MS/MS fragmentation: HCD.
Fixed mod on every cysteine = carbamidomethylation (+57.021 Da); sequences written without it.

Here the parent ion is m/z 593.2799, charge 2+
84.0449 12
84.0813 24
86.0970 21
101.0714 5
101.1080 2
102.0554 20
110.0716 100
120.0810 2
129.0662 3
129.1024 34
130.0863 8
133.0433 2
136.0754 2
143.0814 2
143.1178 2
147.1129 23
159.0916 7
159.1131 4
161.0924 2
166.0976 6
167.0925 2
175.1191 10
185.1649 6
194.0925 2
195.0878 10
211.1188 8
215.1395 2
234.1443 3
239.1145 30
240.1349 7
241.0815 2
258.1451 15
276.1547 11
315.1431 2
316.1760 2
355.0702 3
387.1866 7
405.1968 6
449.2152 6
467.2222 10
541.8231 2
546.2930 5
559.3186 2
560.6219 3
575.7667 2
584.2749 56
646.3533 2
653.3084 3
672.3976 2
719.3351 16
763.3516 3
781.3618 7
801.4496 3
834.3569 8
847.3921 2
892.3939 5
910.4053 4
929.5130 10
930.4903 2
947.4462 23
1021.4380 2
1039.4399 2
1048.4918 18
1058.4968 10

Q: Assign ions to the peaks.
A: 147.1129 -> y1, 276.1547 -> y2, 405.1968 -> y3, 719.3351 -> y5, 834.3569 -> y6, 947.4462 -> y7, 1048.4918 -> y8, 239.1145 -> b2, 467.2222 -> b4, 653.3084 -> b5, 781.3618 -> b6, 910.4053 -> b7, 1039.4399 -> b8, 129.1024 -> y1-H2O, 130.0863 -> y1-NH3, 258.1451 -> y2-H2O, 387.1866 -> y3-H2O, 449.2152 -> b4-H2O, 763.3516 -> b6-H2O, 892.3939 -> b7-H2O, 1021.4380 -> b8-H2O, 211.1188 -> a2, 584.2749 -> parent-H2O 2+, 215.1395 -> int TL, 315.1431 -> int WQ, 84.0449 -> imm E-H2O, 84.0813 -> imm K-NH3, 86.0970 -> imm L/I, 101.0714 -> imm Q, 101.1080 -> imm K, 102.0554 -> imm E, 110.0716 -> imm H, 159.0916 -> imm W

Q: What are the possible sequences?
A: HTLDWQEEK - 99%

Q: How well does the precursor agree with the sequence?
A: The mass error is -0.8 ppm, as the calculated m/z is 593.2804.

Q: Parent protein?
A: Cyclin-G-associated kinase (GAK, O14976), residues 793 to 801.

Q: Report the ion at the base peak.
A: m/z 110.0716, ion imm H, the immonium ion of histidine.